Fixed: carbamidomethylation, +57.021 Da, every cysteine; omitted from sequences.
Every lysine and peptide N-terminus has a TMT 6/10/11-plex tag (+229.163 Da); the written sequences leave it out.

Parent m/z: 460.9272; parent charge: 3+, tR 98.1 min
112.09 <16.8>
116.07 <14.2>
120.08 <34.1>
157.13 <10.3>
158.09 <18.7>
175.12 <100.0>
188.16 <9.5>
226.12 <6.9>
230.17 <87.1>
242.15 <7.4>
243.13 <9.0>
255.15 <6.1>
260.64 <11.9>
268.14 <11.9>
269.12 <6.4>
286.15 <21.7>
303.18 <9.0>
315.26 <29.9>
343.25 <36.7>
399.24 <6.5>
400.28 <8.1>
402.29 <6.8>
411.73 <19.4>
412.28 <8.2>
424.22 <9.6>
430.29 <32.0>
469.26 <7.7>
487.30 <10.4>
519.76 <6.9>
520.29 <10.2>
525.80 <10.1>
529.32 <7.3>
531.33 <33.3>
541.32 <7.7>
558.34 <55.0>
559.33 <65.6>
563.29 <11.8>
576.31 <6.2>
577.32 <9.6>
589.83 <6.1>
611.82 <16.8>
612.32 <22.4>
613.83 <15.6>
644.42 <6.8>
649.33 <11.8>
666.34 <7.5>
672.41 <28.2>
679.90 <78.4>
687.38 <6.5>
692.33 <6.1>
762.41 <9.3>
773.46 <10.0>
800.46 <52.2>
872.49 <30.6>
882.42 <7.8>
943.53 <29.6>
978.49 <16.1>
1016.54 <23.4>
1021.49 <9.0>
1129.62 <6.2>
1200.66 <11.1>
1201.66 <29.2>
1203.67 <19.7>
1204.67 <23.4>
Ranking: {"LSELEAALQR and a sodium ion in place of a proton (+21.982 Da), position not fixed by the fragments": "90%"}
Protein's organism: Homo sapiens; Precursor neutral mass: 1379.760 Da
What each peak is: {"112.09": "imm(R-NH3)", "158.09": "y1-NH3+", "175.12": "y1+", "230.17": "cleaved tag", "242.15": "int(LQ)", "243.13": "int(EL)", "286.15": "y2-NH3+", "303.18": "y2+", "315.26": "a1+", "343.25": "b1+", "399.24": "y3-NH3+", "402.29": "a2+", "411.73": "y7++", "412.28": "b2-H2O+", "430.29": "b2+", "487.30": "y4+", "519.76": "y9++", "531.33": "a3+", "541.32": "b3-H2O+", "558.34": "y5+", "559.33": "b3+", "644.42": "a4+", "672.41": "b4+", "692.33": "y6-NH3+", "1021.49": "y9-NH3+"}

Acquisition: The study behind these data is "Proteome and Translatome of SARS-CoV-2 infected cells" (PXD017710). Sampled organism(s): Homo sapiens. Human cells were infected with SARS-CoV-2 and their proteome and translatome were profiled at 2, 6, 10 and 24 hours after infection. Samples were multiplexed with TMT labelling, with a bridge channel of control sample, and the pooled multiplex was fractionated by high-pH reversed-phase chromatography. Conditions of this sample: run type: fraction series; material: cells; fraction: 4. Digestion enzyme: trypsin. Mass spectrometer Q Exactive HF, fragmentation HCD.